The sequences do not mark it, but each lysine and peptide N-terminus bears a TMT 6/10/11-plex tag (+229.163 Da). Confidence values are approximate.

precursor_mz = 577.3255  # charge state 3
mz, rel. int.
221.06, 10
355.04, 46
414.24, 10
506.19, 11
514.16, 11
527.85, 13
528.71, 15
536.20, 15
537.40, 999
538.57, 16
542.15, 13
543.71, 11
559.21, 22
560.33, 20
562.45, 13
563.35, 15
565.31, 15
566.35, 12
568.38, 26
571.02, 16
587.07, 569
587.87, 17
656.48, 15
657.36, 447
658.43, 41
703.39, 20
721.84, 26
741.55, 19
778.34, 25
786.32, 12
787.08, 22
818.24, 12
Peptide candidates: {"ALAGDVRDWASAIR": "99%"}
Elemental formula: C73[13C]4H125N22[15N]O22
Calculated mass: 1728.9474 Da
Error: +4.2 ppm
Bond coverage: 3 of 13
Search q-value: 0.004
Protein: Sulfhydryl oxidase 2 (QSOX2, Q6ZRP7)
Residues: 103-116
Precursor neutral mass: 1728.955 Da
Residues the ladder does not order: A1-D5, V6-A12
Interpreted peaks:
537.40	y9²⁺
657.36	b5
721.84	b12²⁺
778.34	b13²⁺
658.43	b5 M+1

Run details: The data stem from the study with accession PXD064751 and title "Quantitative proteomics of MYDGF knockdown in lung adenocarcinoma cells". The specimen is from Homo sapiens. The proteins were cleaved with trypsin. MS instrument: Orbitrap Fusion Lumos | fragmentation: CID. The fragment scans are low resolution (about ±0.5 m/z).